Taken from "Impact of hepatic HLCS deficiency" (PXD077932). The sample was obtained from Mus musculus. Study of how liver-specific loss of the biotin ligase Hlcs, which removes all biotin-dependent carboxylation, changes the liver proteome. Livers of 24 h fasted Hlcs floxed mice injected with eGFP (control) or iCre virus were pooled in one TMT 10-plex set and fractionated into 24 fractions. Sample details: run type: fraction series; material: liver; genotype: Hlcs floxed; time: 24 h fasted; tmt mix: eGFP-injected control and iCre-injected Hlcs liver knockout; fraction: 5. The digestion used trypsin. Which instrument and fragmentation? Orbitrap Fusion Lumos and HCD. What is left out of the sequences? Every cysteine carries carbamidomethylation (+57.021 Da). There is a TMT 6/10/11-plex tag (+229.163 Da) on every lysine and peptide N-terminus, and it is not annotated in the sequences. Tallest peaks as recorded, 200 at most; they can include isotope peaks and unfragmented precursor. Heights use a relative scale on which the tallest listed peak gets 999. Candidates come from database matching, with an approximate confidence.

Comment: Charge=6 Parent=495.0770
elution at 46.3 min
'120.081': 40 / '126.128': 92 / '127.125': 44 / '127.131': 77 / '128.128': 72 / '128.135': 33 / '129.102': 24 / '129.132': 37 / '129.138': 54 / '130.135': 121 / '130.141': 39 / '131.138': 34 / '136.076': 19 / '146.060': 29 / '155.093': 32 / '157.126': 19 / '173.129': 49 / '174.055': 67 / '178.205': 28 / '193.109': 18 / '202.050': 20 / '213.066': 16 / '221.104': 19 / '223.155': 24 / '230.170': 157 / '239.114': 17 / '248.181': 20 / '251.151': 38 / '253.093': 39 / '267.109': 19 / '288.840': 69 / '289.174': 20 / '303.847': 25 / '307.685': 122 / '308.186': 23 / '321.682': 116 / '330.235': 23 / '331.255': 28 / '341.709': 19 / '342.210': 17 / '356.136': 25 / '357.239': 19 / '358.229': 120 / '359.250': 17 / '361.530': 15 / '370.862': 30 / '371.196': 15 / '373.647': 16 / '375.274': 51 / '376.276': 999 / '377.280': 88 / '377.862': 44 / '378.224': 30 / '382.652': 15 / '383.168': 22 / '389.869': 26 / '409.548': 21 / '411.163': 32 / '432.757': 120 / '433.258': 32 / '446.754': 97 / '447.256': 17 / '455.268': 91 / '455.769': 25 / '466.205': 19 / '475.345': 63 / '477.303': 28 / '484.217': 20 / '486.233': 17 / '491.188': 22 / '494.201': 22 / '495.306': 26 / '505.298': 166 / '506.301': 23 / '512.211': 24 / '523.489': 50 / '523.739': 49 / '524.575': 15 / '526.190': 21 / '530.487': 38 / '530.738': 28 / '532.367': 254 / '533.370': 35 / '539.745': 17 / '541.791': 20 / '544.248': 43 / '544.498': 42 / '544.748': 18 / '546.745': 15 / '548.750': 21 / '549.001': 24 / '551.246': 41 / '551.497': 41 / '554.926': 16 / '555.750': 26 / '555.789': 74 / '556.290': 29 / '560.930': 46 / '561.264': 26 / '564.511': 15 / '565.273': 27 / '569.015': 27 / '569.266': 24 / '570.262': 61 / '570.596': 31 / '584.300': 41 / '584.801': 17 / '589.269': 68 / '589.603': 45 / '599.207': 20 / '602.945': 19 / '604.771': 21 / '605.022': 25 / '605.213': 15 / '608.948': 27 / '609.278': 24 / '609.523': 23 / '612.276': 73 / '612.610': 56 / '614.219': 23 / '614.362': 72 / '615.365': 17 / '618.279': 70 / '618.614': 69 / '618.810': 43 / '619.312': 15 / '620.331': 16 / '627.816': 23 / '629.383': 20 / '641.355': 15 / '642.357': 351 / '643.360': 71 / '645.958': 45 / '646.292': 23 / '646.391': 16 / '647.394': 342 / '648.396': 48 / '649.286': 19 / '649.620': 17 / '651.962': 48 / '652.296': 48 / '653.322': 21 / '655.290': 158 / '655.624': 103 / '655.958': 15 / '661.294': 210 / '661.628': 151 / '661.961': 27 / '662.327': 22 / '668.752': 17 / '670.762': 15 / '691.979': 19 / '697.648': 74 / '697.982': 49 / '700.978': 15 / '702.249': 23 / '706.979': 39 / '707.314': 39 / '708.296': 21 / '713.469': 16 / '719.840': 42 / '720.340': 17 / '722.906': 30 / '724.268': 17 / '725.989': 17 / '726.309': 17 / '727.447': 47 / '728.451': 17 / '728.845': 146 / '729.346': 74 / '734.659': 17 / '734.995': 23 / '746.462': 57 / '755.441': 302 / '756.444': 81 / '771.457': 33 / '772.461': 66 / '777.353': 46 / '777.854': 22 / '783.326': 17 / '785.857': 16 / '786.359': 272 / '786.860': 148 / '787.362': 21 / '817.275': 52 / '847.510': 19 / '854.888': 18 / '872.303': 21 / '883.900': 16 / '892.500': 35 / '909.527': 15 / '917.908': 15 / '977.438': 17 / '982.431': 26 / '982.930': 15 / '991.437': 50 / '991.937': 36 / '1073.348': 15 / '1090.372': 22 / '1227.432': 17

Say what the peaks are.
y1: 376.28
y2: 475.35
y3: 532.37
y4: 647.39
y5: 746.46
y6: 847.51
y17+++: 691.98
b1: 358.23
b2: 505.30
b3: 642.36
b3++: 321.68
b4: 755.44
b4++: 378.22
b5: 892.50
b5++: 446.75
b6++: 555.79
b6+++: 370.86
b7++: 584.30
b7+++: 389.87
b8++: 627.82
b10++: 728.85
b10+++: 486.23
b11++: 786.36
b11+++: 524.58
b12++: 854.89
b12+++: 570.26
b13+++: 589.27
b14+++: 618.28
b15++: 991.44
b15+++: 661.29
b16+++: 706.98
y1-NH3: 359.25
y4-H2O: 629.38
y10-H2O++: 620.33
b8-H2O++: 618.81
b9-H2O++: 662.33
b10-H2O++: 719.84
b11-H2O++: 777.35
b14-H2O++: 917.91
b15-H2O++: 982.43
a1: 330.24
a2: 477.30
a3: 614.36
a4: 727.45
HT-H2O internal: 221.10
HL-CO internal: 223.16
HT internal: 239.11
HL internal: 251.15
DH internal: 253.09
EH internal: 267.11
HW[Dioxidation] internal: 356.14
VDGV internal: 371.20
HGSE internal: 411.16
imm. F: 120.08
whole tag: 230.17
reporter: 126.13
reporter: 127.13
reporter: 127.13
reporter: 128.13
reporter: 128.14
reporter: 129.13
reporter: 129.14
reporter: 130.14
reporter: 130.14
reporter: 131.14
y1 iso1: 377.28
b5++ iso1: 447.26
b2 iso1: 506.30
y3 iso1: 533.37
b6++ iso1: 556.29
b12+++ iso1: 570.60
b7++ iso1: 584.80
b13+++ iso1: 589.60
a3 iso1: 615.37
b14+++ iso1: 618.61
b8-H2O++ iso1: 619.31
b3 iso1: 643.36
y4 iso1: 648.40
b15+++ iso1: 661.63
b15+++ iso2: 661.96
b16+++ iso1: 707.31
b10-H2O++ iso1: 720.34
a4 iso1: 728.45
b10++ iso1: 729.35
b4 iso1: 756.44
b11-H2O++ iso1: 777.85
b11++ iso1: 786.86
b11++ iso2: 787.36
b15-H2O++ iso1: 982.93
b15++ iso1: 991.94

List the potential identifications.
QFHLHW[Dioxidation]GSSDDHGSEHTVDGVK
Confidence: 0.90

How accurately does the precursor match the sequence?
Error +0.9 ppm vs. calculated m/z 495.0766.

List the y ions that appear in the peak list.
y1, y2, y3, y4, y5, y6 and y17.

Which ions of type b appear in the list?
b1, b2, b3, b4, b5, b6, b7, b8, b10, b11, b12, b13, b14, b15 and b16.